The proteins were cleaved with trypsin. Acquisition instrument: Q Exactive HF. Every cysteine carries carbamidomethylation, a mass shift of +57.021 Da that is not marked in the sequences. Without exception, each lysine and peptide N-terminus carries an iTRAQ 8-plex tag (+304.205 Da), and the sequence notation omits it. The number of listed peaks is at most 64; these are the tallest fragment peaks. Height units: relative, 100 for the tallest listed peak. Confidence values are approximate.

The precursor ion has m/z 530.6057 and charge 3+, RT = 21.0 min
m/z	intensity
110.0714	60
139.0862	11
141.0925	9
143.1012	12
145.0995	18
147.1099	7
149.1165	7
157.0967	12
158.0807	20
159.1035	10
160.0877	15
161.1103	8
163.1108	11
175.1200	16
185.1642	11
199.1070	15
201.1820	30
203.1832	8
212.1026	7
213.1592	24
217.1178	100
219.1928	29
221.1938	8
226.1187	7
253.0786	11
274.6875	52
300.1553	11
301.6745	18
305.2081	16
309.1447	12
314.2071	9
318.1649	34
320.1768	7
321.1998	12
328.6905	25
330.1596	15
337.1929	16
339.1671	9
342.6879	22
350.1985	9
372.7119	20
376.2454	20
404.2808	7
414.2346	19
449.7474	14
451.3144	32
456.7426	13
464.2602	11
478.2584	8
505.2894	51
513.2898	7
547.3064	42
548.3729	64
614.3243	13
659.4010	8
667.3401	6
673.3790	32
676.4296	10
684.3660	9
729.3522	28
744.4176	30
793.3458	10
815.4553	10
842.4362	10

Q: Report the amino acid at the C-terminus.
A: R (arginine).

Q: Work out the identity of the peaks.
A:
  110.0714 immonium H
  175.1200 y(1)
  305.2081 intact tag
  342.6879 b(4)(2+)
  376.2454 b(1)
  456.7426 b(6)(2+)
  513.2898 b(7)(2+)
  547.3064 b(3)
  614.3243 y(5)-64
  667.3401 b(4)-17
  684.3660 b(4)
  729.3522 y(6)-64
  793.3458 y(6)
  842.4362 y(7)-64

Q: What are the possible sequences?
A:
  AGNHIDIM[Oxidation]NER (0.99)
Likely interfering peptide: AEPAAATGAPK (3+, m/z 531.31): y(1) 451.3144, b(2) 505.2894, b(4) 673.3790, y(4) 676.4296, b(5) 744.4176, b(6) 815.4553